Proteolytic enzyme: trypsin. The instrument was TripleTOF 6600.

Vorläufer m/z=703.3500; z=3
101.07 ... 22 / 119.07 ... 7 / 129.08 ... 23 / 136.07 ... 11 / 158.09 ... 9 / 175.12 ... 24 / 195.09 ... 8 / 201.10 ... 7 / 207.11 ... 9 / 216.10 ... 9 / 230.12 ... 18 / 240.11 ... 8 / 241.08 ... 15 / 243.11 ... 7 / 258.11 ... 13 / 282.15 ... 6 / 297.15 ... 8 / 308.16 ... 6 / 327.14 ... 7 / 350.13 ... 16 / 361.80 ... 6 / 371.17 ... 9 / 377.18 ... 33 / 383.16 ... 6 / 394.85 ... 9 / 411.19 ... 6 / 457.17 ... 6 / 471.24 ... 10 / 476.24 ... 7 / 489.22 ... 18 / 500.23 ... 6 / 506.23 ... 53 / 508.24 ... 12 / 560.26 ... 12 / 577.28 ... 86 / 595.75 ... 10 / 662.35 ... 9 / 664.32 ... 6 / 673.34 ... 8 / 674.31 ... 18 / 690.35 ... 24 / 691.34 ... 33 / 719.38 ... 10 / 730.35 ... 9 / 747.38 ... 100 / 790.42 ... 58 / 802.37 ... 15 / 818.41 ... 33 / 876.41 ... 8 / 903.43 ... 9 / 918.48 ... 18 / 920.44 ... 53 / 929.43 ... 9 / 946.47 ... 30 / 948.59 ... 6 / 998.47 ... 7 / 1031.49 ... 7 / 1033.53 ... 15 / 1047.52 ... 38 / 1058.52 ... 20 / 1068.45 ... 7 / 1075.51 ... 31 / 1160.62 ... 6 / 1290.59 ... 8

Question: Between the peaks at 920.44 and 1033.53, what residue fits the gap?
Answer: The difference is 113.09, which corresponds to leucine or isoleucine (L/I), residue mass 113.08.

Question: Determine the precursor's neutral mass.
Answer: 2107.028 Da. Working: subtract the proton mass 1.00728 from the m/z, then multiply by 3.

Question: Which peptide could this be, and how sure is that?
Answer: RYADALGAQELTQNTVSDR
Probability: 99%

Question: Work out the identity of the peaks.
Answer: b7 = 747.38, b5 = 577.28, a8 = 790.42, y8 = 920.44, b4 = 506.23, a10 = 1047.52, y6 = 691.34, b8 = 818.41, y3 = 377.18, b10 = 1075.51, b9 = 946.47, y1 = 175.12, b6 = 690.35, imm Q = 101.07, a9 = 918.48, y4-NH3++ = 230.12, y6-NH3 = 674.31, internal-YAD = 350.13, y7-NH3 = 802.37, y9 = 1033.53, internal-QE = 258.11, y5-NH3 = 560.26, imm Y = 136.07, a7 = 719.38, y8-NH3 = 903.43, b9-NH3 = 929.43, b7-NH3 = 730.35, b6-NH3 = 673.34, internal-QN = 243.11, y4 = 476.24

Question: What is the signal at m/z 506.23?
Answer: The ion observed at m/z 506.23 is b4. It represents the first 4 residues (RYAD), charge 1+.